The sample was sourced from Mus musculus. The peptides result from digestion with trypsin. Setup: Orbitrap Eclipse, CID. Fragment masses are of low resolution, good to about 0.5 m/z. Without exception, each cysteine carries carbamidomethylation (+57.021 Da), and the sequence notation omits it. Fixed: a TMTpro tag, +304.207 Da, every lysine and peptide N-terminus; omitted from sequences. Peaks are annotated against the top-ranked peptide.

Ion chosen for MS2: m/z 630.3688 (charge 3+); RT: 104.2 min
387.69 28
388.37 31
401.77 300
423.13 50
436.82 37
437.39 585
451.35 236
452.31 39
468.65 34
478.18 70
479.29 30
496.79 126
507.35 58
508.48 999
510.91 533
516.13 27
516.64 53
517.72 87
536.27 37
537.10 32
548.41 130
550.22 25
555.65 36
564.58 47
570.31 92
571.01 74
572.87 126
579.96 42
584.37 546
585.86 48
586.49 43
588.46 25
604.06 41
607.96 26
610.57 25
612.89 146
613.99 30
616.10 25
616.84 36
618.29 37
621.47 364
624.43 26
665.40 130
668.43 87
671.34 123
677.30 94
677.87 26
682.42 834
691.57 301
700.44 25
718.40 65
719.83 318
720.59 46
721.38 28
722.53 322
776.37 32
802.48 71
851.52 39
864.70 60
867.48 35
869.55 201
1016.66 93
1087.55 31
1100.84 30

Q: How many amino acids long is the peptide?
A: Its length is 11 residues.

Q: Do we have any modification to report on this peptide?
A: Nope.

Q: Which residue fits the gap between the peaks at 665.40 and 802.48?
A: The observed gap, 137.08, agrees with the residue mass of histidine (H), 137.06.

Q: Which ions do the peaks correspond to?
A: 451.35 is y1 +K, 508.48 is y2 +G, 621.47 is y3 +I, 722.53 is y4 +T, 869.55 is y5 +F, 1016.66 is y6 +F, 612.89 is y8 2+ +HA, 665.40 is b3 +NVF, 802.48 is b4 +H, 401.77 is b4 2+, 437.39 is b5 2+ +A, 510.91 is b6 2+ +F, 584.37 is b7 2+ +F, 691.57 is b9 2+ +TI, 719.83 is b10 2+ +G, 682.42 is b9-H2O 2+, 452.31 is y1 13C

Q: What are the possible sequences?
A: {"NVFHAFFTIGK": "confident, 99%"}

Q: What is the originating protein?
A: Solute carrier family 25 member 35 (Slc25a35, Q5SWT3), residues 45 to 55.

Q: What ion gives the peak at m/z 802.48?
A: The signal at m/z 802.48 is annotated b4: the first 4 residues (NVFH), charge 1+.

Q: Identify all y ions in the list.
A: y1, y2, y3, y4, y5, y6 and y8.